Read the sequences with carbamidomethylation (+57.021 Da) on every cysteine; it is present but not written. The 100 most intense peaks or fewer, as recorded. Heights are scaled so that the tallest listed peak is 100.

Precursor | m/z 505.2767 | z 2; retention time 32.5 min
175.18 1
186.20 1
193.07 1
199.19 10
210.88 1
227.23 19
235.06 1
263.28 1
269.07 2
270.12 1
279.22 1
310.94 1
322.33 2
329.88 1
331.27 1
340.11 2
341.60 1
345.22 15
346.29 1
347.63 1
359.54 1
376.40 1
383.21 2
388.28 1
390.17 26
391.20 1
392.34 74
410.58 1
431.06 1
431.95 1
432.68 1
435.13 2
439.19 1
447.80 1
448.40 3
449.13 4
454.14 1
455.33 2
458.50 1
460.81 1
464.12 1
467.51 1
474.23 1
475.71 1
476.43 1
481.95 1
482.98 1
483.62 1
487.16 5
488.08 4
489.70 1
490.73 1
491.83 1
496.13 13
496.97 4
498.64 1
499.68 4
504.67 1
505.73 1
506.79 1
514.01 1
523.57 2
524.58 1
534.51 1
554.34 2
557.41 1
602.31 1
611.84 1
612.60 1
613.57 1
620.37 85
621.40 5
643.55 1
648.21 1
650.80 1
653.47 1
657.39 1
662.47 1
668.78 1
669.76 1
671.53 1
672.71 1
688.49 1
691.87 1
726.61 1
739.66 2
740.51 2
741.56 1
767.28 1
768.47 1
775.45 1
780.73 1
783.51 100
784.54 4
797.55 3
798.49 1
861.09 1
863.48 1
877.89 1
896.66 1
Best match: LLYPSNFR
Assignment confidence: 99%
Other possibilities: none
PTMs: none
Monoisotopic mass: 1008.5393 Da
Error: -0.4 ppm
Bond coverage: 4 of 7
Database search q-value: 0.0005
Measured neutral mass: 1008.539 Da
Order not fixed by the main ion series: S5-R8
Fragment matches: 783.51 y6, 620.37 y5, 392.34 y6++, 390.17 b3, 227.23 b2, 496.13 p-H2O++, 199.19 a2, 487.16 b4, 621.40 y5 isotope, 784.54 y6 isotope, 449.13 y7++, 383.21 y6-H2O++, 391.20 b3 isotope

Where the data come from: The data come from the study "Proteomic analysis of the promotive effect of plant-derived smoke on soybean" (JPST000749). Conditions of this sample: organism: Glycine max (soybean). The peptides come from proteins digested with trypsin. Spectra were acquired on LTQ Orbitrap. Low-resolution MS/MS; allow 0.5 m/z on fragment masses.